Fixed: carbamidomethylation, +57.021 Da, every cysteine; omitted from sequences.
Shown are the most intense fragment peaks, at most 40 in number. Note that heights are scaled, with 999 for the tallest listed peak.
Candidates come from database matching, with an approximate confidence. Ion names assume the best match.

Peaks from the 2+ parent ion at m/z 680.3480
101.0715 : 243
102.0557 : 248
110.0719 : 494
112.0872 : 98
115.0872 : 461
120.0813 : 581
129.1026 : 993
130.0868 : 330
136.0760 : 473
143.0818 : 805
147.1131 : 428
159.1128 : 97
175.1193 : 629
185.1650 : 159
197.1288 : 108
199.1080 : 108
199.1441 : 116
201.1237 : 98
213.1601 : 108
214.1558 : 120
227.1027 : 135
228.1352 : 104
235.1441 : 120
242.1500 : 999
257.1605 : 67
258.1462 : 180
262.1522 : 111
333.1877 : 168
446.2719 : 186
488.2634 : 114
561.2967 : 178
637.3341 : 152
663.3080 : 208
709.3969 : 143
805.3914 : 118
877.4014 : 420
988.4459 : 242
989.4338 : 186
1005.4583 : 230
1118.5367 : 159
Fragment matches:
m/z 175.1193: y1+
m/z 262.1522: y2+
m/z 333.1877: y3+
m/z 446.2719: y4+
m/z 561.2967: y5+
m/z 877.4014: y8+
m/z 1005.4583: y9+
m/z 1118.5367: y10+
m/z 143.0818: b1+
m/z 242.1500: b2+
m/z 115.0872: a1+
m/z 214.1558: a2+
m/z 185.1650: int. VI-CO
m/z 213.1601: int. VI
m/z 101.0715: Imm-Q
m/z 112.0872: Imm-R-NH3
Peptide matches:
* (+43.01)-VVIQSNDDIASR, 0.99
Elemental formula: C55H94N18O22 | Error: +1.8 ppm | Intensity explained: 46% | Bond coverage: 9 of 11 | Source protein: Ubiquitin carboxyl-terminal hydrolase 9X (USP9X, Q93008) | Protein's organism: Homo sapiens

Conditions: The biological source of the sample is Homo sapiens. Recorded for this sample: material: lung tissue; clinical group: lung squamous cell carcinoma tumor; method: label-free LC-MS/MS, Q Exactive, basic reversed-phase fractionation; fraction: bRPLC fraction 02. Digest: trypsin. Peptides were fragmented with HCD.